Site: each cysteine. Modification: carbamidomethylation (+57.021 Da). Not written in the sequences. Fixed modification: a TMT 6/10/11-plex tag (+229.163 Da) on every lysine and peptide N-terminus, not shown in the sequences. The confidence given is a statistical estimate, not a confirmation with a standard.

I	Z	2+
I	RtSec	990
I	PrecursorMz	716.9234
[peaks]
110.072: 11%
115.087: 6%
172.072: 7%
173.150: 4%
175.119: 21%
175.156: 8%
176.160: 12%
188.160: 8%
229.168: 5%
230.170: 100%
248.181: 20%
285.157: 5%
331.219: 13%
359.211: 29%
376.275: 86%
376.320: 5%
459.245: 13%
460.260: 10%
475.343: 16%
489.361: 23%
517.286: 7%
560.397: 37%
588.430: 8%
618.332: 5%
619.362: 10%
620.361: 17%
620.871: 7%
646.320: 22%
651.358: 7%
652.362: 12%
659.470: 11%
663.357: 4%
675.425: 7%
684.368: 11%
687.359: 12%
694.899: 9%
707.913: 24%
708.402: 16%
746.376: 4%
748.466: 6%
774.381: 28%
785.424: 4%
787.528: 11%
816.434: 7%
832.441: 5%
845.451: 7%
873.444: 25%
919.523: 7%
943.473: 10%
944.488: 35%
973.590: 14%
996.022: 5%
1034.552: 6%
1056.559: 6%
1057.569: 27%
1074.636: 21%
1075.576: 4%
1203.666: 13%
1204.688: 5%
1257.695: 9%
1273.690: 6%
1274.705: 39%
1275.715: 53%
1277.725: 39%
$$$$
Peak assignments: 376.275 = y1, 489.361 = y2, 560.397 = y3, 659.470 = y4, 787.528 = y5, 973.590 = y7, 1074.636 = y8, 359.211 = b1, 460.260 = b2, 517.286 = b3, 646.320 = b4, 774.381 = b5, 873.444 = b6, 944.488 = b7, 1057.569 = b8, 331.219 = a1, 618.332 = a4, 845.451 = a6, 707.913 = prec-H2O++, 708.402 = prec-NH3++, 230.170 = tag ion
Top hit: ETGEQVAIK
Match confidence: firm
Alternative assignments: none close
PTMs: only the fixed ones; Elemental formula: C57[13C]8H111N13[15N]2O20; Monoisotopic mass: 1431.8339 Da; Mass error: -1.1 ppm; Explained intensity: 54%; Bonds covered: 8 of 8; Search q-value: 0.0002; Precursor neutral mass: 1431.832 Da; Order taken from the database: none

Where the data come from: Species sampled: Gallus gallus. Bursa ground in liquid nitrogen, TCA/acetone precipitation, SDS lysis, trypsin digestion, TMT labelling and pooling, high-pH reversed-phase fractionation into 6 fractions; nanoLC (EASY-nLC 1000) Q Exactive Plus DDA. Conditions of this sample: strain: specific-pathogen-free chicken; material: bursa of Fabricius; fraction: 5. The digestion used trypsin. Tandem mass spectra were obtained on Q Exactive Plus by means of HCD fragmentation.